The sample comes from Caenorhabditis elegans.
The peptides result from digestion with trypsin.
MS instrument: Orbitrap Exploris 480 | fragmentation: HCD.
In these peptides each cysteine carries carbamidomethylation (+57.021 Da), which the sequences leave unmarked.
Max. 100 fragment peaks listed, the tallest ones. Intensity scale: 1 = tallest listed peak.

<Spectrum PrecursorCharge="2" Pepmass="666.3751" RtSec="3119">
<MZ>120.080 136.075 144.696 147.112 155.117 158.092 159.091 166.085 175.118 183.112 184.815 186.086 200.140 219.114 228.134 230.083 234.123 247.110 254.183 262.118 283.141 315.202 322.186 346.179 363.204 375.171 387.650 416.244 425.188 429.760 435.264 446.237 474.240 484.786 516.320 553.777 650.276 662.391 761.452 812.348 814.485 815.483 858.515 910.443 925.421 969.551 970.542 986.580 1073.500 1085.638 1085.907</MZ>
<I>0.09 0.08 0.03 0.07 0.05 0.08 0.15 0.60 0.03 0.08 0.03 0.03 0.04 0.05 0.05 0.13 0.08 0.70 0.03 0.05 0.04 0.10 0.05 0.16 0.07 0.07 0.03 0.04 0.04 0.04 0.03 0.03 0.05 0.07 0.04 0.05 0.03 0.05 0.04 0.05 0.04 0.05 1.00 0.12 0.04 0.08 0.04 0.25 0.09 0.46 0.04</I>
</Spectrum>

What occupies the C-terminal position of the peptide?
R, that is, arginine.

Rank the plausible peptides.
VM[+15.9949]VQPVNLIFR [90%]

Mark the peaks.
858.515 (y7), 247.110 (b2), 1085.638 (y9), 986.580 (y8), 346.179 (b3), 120.080 (imm(F)), 183.112 (b2-CH4SO), 158.092 (y1-NH3), 969.551 (y8-NH3), 228.134 (int. VQ), 322.186 (y2), 474.240 (b4), 662.391 (y5), 219.114 (a2), 200.140 (int. VQ-CO), 429.760 (y7^2+), 761.452 (y6), 175.118 (y1), 435.264 (y3)

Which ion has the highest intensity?
m/z: 858.515 | Ion: y7 | Description: the last 7 residues (PVNLIFR), charge 1+

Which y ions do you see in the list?
y1, y2, y3, y5, y6, y7, y8 and y9.

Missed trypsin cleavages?
None present.

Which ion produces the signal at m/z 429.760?
m/z 429.760 is identified as y7^2+, representing the last 7 residues (PVNLIFR), charge 2+.